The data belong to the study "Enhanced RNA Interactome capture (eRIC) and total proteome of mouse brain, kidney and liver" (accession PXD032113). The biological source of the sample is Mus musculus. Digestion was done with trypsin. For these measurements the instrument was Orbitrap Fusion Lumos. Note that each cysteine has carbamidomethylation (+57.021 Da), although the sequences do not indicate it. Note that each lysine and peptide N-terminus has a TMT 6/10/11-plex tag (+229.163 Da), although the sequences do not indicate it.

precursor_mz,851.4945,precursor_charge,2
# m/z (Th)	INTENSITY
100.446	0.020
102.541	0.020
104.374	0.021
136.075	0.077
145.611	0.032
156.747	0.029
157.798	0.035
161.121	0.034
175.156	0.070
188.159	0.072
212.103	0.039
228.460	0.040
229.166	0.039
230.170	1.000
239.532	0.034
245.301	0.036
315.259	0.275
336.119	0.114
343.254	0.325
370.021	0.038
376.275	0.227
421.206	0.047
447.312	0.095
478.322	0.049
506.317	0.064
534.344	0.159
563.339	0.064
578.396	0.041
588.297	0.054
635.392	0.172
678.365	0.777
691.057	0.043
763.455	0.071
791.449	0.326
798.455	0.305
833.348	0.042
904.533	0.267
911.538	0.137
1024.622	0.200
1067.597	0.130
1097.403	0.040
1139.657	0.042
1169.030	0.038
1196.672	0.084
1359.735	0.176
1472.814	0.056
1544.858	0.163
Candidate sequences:
- IYGDIIYTSAK, 0.99
Calculated monoisotopic mass: 1700.9755 Da
Precursor error: -0.6 ppm
Matched intensity: 83%
Backbone bonds with an ion: 10 of 10
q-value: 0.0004
Species: Mus musculus
Observed mass: 1700.974 Da
Marked peaks: {"immonium Y": 136.075, "tag ion": 230.170, "a1": 315.259, "internal YGD": 336.119, "b1": 343.254, "y1": 376.275, "y2": 447.312, "a2": 478.322, "b2": 506.317, "y3": 534.344, "b3": 563.339, "y4": 635.392, "b4": 678.365, "a5": 763.455, "b5": 791.449, "y5": 798.455, "b6": 904.533, "y6": 911.538, "y7": 1024.622, "b7": 1067.597, "y8": 1139.657, "y9": 1196.672, "y10": 1359.735}